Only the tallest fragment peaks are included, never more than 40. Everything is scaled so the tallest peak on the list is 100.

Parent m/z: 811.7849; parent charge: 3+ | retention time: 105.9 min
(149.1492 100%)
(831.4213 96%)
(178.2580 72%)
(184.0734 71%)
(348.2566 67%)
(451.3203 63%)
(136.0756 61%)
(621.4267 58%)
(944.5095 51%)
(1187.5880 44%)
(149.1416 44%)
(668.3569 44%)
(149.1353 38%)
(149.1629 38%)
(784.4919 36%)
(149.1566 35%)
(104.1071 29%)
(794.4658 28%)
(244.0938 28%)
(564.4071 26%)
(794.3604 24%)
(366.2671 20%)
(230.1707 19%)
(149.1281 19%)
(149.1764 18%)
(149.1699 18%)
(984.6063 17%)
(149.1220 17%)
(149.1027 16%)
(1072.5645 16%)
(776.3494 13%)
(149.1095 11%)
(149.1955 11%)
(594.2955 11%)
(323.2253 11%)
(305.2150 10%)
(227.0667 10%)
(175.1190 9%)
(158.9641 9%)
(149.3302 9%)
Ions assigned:
451.3203 → y1 +K[+304.2071]
564.4071 → y2 +L
621.4267 → y3 +G
784.4919 → y4 +Y
984.6063 → y6 +SI
668.3569 → b3 +[+304.2071]-SFE
831.4213 → b4 +Y
944.5095 → b5 +I
1072.5645 → b6 +Q
1187.5880 → b7 +D
136.0756 → immonium Y
305.2150 → cleaved tag
Match: [+304.2071]-SFEYIQDYVSIYGLK[+304.2071] (confidence 90%)
Monoisotopic mass: 2432.3125 Da
Bonds covered: 10 of 14
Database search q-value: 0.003
Source protein: WASH complex subunit 5 (Washc5, Q8C2E7)
Residues: 754-768
Measured neutral mass: 2432.333 Da
Residues the ladder does not order: S1-E3, Y8-V9, S10-I11

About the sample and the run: Source organism: Mus musculus. Experimental condition: material: heart. The digest was prepared with trypsin. The measurements used Orbitrap Fusion Lumos as the mass spectrometer and HCD for fragmentation.